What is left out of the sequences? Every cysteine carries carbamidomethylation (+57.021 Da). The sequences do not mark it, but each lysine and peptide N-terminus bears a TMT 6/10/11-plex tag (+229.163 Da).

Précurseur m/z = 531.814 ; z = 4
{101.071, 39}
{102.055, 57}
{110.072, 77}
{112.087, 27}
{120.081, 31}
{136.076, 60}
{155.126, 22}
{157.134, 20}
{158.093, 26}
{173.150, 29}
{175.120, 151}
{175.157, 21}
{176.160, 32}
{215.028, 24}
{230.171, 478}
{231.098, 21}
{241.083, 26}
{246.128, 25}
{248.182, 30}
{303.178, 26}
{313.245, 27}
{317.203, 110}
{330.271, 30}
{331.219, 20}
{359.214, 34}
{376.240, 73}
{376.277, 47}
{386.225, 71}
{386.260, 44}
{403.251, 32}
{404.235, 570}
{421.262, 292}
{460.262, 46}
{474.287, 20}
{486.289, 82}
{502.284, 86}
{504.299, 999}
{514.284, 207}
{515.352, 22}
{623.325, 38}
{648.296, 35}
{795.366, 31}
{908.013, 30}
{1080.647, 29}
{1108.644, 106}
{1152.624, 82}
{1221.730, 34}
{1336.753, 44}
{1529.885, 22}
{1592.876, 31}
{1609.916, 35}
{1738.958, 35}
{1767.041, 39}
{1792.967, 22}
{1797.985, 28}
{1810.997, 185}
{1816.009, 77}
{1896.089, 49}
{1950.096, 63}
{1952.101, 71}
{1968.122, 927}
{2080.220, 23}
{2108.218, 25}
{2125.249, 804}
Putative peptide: ETYQKLNQEKR
Probability correct: 90%
Modified residues: only the fixed ones
Molecular formula: C85[13C]12H161N22[15N]3O27
Monoisotopic mass: 2123.2307 Da
Matched intensity: 18%
Bonds covered: 7 of 10
Source protein: Peroxisomal acyl-coenzyme A oxidase 3 (ACOX3, O15254)
Neutral mass: 2123.227 Da
Fragment matches: {"immonium Q": 101.071, "immonium E": 102.055, "immonium R-17": 112.087, "immonium Y": 136.076, "y1-17": 158.093, "y1": 175.120, "tag ion": 230.171, "b1": 359.214, "y8^4": 376.240, "b2": 460.262, "y2-17": 515.352, "b3": 623.325, "a5": 1080.647, "b5": 1108.644, "b6": 1221.730, "b9": 1592.876}

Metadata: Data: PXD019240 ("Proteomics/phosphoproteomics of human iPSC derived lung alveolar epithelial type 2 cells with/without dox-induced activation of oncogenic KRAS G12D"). The sample derives from Homo sapiens. Conditions of this sample: strain: iPSC line with NKX2-1 GFP and SFTPC tdTomato reporters; material: iPSC-derived alveolar epithelial type 2 cells; genotype: doxycycline-inducible KRAS G12D in AAVS1; extract: whole proteome; tmt mix: doxycycline vs vehicle. Digestion was done with trypsin. Instrument = Q Exactive HF-X. Note that fragments of known charge are reported as if singly charged.